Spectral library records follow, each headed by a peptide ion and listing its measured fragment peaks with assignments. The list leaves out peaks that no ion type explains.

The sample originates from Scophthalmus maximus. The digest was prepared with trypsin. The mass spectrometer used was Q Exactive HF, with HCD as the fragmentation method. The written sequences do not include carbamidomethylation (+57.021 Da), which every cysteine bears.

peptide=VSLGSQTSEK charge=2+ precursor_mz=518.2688
(129.102) 8 (y1-18)
(143.118) 2 (internal-LG-28)
(147.112) 6 (y1)
(159.113) 30 (a2)
(161.092) 4 (internal-TS-28)
(169.097) 4 (b2-18)
(171.076) 5 (internal-TS-18)
(171.114) 3 (internal-LG)
(173.128) 23 (internal-SL-28)
(183.113) 2 (internal-SL-18)
(187.108) 39 (b2)
(189.087) 10 (internal-TS)
(201.123) 11 (internal-SL)
(216.099) 3 (internal-SQ)
(258.146) 3 (y2-18)
(282.181) 10 (b3-18)
(363.186) 5 (y3)
(416.214) 8 (y8-18^2)
(425.221) 11 (y8^2)
(464.236) 8 (y4)
(592.292) 6 (y5)
(679.325) 20 (y6)
(718.336) 6 (y7-18)
(736.346) 100 (y7)
(849.430) 61 (y8)
(918.452) 6 (y9-18)
(936.463) 62 (y9)
How sure: 99%

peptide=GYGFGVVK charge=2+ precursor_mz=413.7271
(120.081) 9 (F immonium)
(129.102) 8 (y1-18)
(130.086) 5 (y1-17)
(136.076) 60 (Y immonium)
(147.113) 10 (y1)
(177.103) 3 (internal-GF-28)
(193.097) 100 (a2)
(205.097) 2 (internal-GF)
(221.092) 12 (b2)
(228.171) 2 (y2-18)
(246.181) 15 (y2)
(262.118) 7 (internal-GFG)
(278.114) 3 (b3)
(304.166) 2 (internal-FGV)
(345.250) 2 (y3)
(361.187) 12 (internal-GFGV)
(385.217) 2 (y7^2)
(402.271) 8 (y4)
(404.721) 2 (parent-18^2)
(549.340) 6 (y5)
(563.264) 2 (b6-18)
(606.361) 70 (y6)
(662.334) 1 (b7-18)
How sure: 99%